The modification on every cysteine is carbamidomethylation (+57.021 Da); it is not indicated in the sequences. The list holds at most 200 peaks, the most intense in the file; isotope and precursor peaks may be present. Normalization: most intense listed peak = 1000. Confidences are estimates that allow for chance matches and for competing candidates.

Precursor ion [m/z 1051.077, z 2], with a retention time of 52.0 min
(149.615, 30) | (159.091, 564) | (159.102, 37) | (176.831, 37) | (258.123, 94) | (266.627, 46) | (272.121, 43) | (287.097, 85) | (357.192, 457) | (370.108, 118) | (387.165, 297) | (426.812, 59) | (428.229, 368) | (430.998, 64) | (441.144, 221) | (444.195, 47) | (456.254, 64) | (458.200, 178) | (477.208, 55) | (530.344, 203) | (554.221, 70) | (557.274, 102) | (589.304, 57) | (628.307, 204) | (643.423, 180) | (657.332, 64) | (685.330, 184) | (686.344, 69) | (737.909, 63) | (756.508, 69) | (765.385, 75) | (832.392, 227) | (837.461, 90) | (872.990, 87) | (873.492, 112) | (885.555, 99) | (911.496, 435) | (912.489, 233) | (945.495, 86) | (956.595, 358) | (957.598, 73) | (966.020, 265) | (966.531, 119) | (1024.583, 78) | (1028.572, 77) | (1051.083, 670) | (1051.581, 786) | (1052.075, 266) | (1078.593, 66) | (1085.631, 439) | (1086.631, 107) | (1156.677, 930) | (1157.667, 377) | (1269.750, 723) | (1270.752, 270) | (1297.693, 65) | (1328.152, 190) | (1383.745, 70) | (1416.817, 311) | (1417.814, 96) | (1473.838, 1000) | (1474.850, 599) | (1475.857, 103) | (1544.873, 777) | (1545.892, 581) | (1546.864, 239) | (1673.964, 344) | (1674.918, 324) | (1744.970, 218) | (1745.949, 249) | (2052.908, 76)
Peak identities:
y4	530.344
y5 +L	643.423
y6 +L	756.508
y7 +E	885.555
y8 +A	956.595
y9 +E	1085.631
y10 +A	1156.677
y11 +L	1269.750
y12 +F	1416.817
y13 +G	1473.838
y14 +A	1544.873
y15 2+ +E	837.461
y16 +A	1744.970
y16 2+	872.990
y17 2+ +W	966.020
b3 +AVW	357.192
b4 +A	428.229
b5 +E	557.274
b6 +A	628.307
b7 +G	685.330
b8 +F	832.392
b9 +L	945.495
a7	657.332
internal WA	258.123
internal AEA	272.121
internal WAE	387.165
internal WAEA	458.200
Imm-W	159.091
y16 2+ isotope	873.492
y8 isotope	957.598
y9 isotope	1086.631
y11 isotope	1270.752
y12 isotope	1417.814
y13 isotope	1474.850
y13 2nd isotope	1475.857
Best candidate: AVWAEAGFLAEAELLNLRK
Conf.: confident
Modifications: none | Elemental formula: C97H153N25O27 | Monoisotopic mass: 2100.1368 Da | Bond coverage: 14 of 18 | Neutral mass: 2100.139 Da

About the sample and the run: The sample derives from Homo sapiens. The sample: run type: fraction series; strain: MHCC97H; material: cells; health: hepatocellular carcinoma; method: Q Exactive, data-dependent LC-MS/MS; fraction: fraction 14. The experiment used HCD for fragmentation.